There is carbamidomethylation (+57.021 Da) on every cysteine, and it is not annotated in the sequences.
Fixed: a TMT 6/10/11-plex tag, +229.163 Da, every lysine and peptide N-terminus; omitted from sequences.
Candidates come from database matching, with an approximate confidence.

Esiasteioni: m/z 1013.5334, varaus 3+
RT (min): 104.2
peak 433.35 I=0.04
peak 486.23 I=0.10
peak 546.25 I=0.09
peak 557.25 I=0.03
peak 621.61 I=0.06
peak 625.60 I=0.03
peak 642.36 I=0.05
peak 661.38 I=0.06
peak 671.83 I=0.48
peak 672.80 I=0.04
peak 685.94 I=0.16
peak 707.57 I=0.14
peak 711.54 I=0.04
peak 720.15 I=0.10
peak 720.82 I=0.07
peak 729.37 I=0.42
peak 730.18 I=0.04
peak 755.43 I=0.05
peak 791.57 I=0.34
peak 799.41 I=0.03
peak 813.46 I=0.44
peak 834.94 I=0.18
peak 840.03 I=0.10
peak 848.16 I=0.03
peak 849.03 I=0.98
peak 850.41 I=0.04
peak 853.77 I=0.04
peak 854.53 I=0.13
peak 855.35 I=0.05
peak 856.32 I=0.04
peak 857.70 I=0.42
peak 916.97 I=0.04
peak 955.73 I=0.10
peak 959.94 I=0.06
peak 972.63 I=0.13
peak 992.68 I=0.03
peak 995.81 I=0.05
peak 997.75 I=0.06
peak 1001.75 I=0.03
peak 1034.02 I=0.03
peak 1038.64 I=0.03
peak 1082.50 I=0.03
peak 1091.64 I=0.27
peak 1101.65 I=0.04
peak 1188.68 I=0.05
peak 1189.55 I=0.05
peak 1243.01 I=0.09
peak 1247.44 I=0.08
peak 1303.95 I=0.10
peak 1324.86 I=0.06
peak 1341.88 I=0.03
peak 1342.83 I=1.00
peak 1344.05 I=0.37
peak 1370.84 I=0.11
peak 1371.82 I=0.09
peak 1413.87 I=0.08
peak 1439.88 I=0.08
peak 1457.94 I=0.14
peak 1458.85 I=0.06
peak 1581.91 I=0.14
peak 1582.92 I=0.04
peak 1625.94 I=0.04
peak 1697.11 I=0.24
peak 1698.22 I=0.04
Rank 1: FHQLVTTGEQSPAAPGSEDPVDLGK
Confidence: very high, 99%
Modifications: only the fixed ones
Molecular formula: C128[13C]8H214N32[15N]2O44
Error: +0.7 ppm
Cleavages seen: 16 of 24
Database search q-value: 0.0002
Annotated peaks:
  1342.83 y11+
  849.03 b14++
  671.83 y11++
  813.46 b13++
  857.70 y6+
  729.37 b11++
  791.57 y14++
  1091.64 b19++
  1697.11 b14+
  834.94 y15++
  685.94 b10++
  707.57 y12++
  1581.91 y14+
  1457.94 b11+
  854.53 b5+
  972.63 y7+
  1370.84 b10+
  955.73 b6+
  840.03 b14-H2O++
  1303.95 b23++
  546.25 y3+
  1371.82 b10+ M+1
  1243.01 b9+
  1247.44 b22++
  1413.87 y12+
  1439.88 b11-H2O+
  661.38 y4+
  1324.86 y11-H2O+
  1458.85 b11+ M+1
  755.43 b4+
  855.35 b5+ M+1
  1188.68 y9+
  642.36 b3+
  433.35 y2+
  1625.94 b13+
  1582.92 y14+ M+1
  1698.22 b14+ M+1
  1101.65 y8+
  1038.64 b7-H2O+

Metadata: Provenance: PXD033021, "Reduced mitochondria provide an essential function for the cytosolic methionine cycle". The sample was sourced from Paratrimastix pyriformis. Conditions of this sample: material: cells; tmt channels: differential centrifugation subcellular fractions (LOPIT). Proteolysis: trypsin. Peptides were fragmented with CID and the spectra were recorded on Orbitrap Fusion. The fragment scans are low resolution (about ±0.5 m/z).